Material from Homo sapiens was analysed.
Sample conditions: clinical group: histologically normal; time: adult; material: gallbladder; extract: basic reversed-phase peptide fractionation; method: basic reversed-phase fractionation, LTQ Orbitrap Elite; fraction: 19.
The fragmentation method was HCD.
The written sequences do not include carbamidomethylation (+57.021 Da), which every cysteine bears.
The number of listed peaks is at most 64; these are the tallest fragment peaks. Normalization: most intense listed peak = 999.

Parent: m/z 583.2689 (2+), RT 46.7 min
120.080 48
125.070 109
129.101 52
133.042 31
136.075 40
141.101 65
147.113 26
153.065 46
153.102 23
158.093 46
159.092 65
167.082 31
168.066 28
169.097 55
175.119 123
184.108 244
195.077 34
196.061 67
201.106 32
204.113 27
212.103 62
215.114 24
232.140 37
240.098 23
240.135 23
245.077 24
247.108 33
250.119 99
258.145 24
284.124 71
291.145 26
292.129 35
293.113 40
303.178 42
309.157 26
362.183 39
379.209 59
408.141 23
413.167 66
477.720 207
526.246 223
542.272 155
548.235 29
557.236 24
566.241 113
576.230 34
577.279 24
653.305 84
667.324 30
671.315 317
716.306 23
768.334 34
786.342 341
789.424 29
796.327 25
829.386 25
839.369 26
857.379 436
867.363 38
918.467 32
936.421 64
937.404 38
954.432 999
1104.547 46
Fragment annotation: y1 +R (175.119); y2 +G (232.140); y3 +F (379.209); y4 +Y (542.272); y5 +E (671.315); y6 +D (786.342); y7 +A (857.379); y8 +P (954.432); y8(2+) (477.720); y9(2+) +P (526.246); b2 +NP (212.103); b3 +P (309.157); y1-17 (158.093); y2-17 (215.114); y5-18 (653.305); y6-18 (768.334); y7-18 (839.369); y8-18 (936.421); y8-17 (937.404); b2-17 (195.077); b3-18 (291.145); b3-17 (292.129); b4-18 (362.183); a2 (184.108); internal PA-28 (141.101); internal PA (169.097); internal DE (245.077); internal PAD (284.124); internal EY (293.113); internal DEY (408.141); internal PADE (413.167); internal PADEY (576.230); imm F (120.080); imm Y (136.075)
Call: NPPADEYFGR - confident
Precursor mass error: +2.8 ppm
Share of listed intensity explained: 77%
Backbone bonds with an ion: 9 of 9
Protein: Lipoma-preferred partner (LPP, Q93052)
Measured neutral mass: 1164.523 Da